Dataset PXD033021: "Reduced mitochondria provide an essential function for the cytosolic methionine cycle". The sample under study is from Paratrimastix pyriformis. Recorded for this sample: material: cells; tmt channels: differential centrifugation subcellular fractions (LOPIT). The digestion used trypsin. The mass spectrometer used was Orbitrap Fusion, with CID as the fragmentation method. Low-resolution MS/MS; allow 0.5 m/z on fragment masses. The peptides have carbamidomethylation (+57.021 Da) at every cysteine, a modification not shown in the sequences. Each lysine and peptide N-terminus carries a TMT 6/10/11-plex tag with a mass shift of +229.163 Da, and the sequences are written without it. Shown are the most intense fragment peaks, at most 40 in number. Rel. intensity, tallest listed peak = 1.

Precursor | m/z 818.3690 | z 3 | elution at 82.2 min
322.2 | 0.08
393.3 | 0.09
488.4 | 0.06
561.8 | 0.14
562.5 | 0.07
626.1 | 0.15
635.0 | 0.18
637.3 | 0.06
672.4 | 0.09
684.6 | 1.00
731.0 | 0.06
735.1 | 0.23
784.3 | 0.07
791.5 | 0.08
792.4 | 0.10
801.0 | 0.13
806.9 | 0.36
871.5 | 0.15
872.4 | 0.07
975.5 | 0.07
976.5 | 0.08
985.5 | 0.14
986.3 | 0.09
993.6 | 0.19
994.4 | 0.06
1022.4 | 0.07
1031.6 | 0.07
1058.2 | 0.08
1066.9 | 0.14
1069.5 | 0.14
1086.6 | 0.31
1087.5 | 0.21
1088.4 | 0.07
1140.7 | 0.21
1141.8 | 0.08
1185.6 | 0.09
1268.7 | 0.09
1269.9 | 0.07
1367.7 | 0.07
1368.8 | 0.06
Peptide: M[Oxidation]ATENGGSFQVTNSM[Oxidation]DEAFR, near certain
Share of listed intensity explained: 77%; Bonds covered: 11 of 19; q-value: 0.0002; Organism: Paratrimastix pyriformis; Order taken from the database: M1-N5, G6-S8, D16-E17, F19-R20
Peaks accounted for: 684.6 -> b(11)²⁺, 1086.6 -> y(9), 735.1 -> b(12)²⁺, 1087.5 -> y(9) isotope, 1140.7 -> b(9), 993.6 -> b(8), 635.0 -> b(10)²⁺, 871.5 -> y(7), 626.1 -> b(10)-H2O²⁺, 985.5 -> y(8), 1066.9 -> b(18)²⁺, 1069.5 -> y(9)-NH3, 792.4 -> b(5), 1185.6 -> y(10), 393.3 -> y(3), 986.3 -> y(8) isotope, 1268.7 -> b(10), 1141.8 -> b(9) isotope, 976.5 -> b(8)-NH3, 322.2 -> y(2), 1367.7 -> b(11), 975.5 -> b(8)-H2O, 784.3 -> y(6), 872.4 -> y(7) isotope, 731.0 -> y(12)²⁺, 637.3 -> y(5), 1368.8 -> b(11) isotope, 994.4 -> b(8) isotope